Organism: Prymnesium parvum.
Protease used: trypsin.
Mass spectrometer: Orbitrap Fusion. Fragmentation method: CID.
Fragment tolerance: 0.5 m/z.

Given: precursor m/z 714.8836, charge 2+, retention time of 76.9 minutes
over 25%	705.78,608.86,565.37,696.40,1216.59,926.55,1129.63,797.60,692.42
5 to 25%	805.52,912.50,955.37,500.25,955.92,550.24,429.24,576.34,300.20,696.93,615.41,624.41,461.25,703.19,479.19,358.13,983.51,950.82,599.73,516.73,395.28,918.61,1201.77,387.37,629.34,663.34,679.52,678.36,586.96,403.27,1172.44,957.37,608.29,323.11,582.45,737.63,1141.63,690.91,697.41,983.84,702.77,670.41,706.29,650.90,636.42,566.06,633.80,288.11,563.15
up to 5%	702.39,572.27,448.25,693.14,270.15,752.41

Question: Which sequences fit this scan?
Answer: LVSPNLIEDTATR, probability 99%

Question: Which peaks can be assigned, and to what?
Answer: 705.78 is precursor-18(2+) | 608.86 is y11(2+) | 565.37 is y10(2+) | 1216.59 is y11 | 1129.63 is y10 | 692.42 is y6 | 805.52 is y7 | 300.20 is b3 | 624.41 is b6 | 918.61 is y8 | 403.27 is y7(2+) | 737.63 is b7 | 448.25 is y4

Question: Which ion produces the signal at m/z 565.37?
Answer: That's y10(2+) at m/z 565.37, in other words the last 10 residues (PNLIEDTATR), charge 2+.

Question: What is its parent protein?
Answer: Polycystin domain-containing protein (AB1Y20_013341, A0AB34IKE0), residues 873 to 885.